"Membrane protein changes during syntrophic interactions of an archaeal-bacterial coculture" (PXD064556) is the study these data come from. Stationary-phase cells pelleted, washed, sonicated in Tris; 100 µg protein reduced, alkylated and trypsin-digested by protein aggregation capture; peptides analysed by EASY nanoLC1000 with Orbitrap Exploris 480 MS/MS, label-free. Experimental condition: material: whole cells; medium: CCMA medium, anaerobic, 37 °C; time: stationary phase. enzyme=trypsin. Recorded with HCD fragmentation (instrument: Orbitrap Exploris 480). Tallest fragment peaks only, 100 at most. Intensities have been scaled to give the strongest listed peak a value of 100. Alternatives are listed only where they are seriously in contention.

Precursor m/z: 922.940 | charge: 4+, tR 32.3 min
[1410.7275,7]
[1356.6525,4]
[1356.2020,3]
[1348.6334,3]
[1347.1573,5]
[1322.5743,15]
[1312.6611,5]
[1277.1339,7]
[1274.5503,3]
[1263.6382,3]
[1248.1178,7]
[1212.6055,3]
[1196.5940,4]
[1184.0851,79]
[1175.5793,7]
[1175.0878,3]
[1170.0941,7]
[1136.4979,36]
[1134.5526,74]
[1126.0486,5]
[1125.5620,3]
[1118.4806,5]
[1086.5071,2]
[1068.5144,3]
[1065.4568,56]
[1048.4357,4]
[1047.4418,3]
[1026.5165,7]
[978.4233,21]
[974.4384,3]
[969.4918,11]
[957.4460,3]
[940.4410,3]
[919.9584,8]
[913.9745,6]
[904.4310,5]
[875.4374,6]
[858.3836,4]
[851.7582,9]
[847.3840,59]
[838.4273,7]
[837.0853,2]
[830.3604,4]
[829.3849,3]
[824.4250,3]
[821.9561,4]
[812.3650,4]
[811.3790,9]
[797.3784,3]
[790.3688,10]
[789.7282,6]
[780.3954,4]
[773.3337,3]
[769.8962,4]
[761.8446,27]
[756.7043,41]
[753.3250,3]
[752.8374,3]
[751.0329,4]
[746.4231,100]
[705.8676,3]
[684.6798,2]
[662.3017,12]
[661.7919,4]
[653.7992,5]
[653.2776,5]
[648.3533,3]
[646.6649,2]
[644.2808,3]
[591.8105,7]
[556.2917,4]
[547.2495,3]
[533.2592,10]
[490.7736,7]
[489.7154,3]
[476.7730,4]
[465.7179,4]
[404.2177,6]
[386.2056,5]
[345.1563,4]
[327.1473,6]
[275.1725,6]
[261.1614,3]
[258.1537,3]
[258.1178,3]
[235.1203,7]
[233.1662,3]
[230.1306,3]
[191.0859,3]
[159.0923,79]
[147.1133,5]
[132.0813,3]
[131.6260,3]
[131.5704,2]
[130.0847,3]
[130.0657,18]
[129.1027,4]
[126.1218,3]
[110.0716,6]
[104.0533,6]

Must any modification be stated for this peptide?
No, none.

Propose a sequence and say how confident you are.
IFLTRDPHMAIDGAHYVNTDVWASMGQEEEQK (99%)

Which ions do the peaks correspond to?
104.0533,immonium M
110.0716,immonium H
129.1027,y1-H2O
130.0847,y1-NH3
147.1133,y1
159.0923,immonium W
233.1662,a2
235.1203,PH internal
261.1614,b2
275.1725,y2
327.1473,WAS-H2O internal
345.1563,WAS internal
386.2056,y3-H2O
404.2177,y3
489.7154,y8^2
490.7736,b8^2
533.2592,y4
556.2917,b9^2
591.8105,b10^2
646.6649,b17^3
648.3533,b11^2
653.2776,y11-NH3^2
661.7919,y11^2
662.3017,y5
684.6798,b18^3
705.8676,b12^2
746.4231,b6
756.7043,b20^3
769.8962,b14^2
773.3337,y6-NH3
789.7282,b21^3
790.3688,y6
830.3604,y7-NH3
838.4273,b15^2
847.3840,y7
851.7582,b22^3
875.4374,b23^3
919.9584,b16^2
969.4918,b17^2
978.4233,y8
1026.5165,b18^2
1047.4418,y9-H2O
1048.4357,y9-NH3
1065.4568,y9
1118.4806,y10-H2O
1126.0486,b20-NH3^2
1134.5526,b20^2
1136.4979,y10
1175.0878,b21-H2O^2
1175.5793,b21-NH3^2
1184.0851,b21^2
1277.1339,b22^2
1322.5743,y11
1347.1573,b24-H2O^2
1410.7275,b12

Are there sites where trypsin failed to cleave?
Cleavage did not occur after R5; the total is 1.

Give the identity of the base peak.
m/z 746.4231, ion b6, the first 6 residues (IFLTRD), charge 1+.